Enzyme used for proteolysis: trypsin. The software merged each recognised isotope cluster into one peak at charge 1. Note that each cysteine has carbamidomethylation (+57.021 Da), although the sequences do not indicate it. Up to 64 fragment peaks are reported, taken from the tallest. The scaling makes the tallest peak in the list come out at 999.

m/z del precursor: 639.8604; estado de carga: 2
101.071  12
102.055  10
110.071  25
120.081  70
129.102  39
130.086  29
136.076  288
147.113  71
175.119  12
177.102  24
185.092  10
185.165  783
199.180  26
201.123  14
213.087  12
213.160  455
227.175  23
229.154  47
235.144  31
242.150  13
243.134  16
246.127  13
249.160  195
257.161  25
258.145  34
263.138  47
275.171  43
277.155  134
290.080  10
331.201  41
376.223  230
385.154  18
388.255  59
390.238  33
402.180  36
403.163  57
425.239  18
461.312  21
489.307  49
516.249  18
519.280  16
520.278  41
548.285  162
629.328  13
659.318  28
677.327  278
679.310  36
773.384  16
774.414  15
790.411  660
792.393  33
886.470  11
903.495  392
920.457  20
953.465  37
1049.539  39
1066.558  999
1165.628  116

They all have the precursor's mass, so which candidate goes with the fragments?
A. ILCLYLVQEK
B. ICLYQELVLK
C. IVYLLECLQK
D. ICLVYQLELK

C. The matched b and y ions number 3 for A, 3 for B, 12 for C and 2 for D.

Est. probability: 99%
Ion assignments:
immonium Q: 101.071
immonium E: 102.055
y1-H2O+: 129.102
y1-NH3+: 130.086
immonium Y: 136.076
y1+: 147.113
a2+: 185.165
int LL-CO: 199.180
b2+: 213.160
int LL: 227.175
int VY-CO: 235.144
int LQ: 242.150
int LE: 243.134
int YL-CO: 249.160
y2-H2O+: 257.161
y2-NH3+: 258.145
int VY: 263.138
y2+: 275.171
int YL: 277.155
int EC: 290.080
b3+: 376.223
int LEC-H2O: 385.154
y3+: 388.255
int YLL: 390.238
int CLQ: 402.180
int LEC: 403.163
a4+: 461.312
b4+: 489.307
int LLEC: 516.249
int YLLE: 519.280
y4+: 548.285
y5-H2O+: 659.318
y5+: 677.327
y6-NH3+: 773.384
y6+: 790.411
y7-NH3+: 886.470
y7+: 903.495
y8-NH3+: 1049.539
y8+: 1066.558
y9+: 1165.628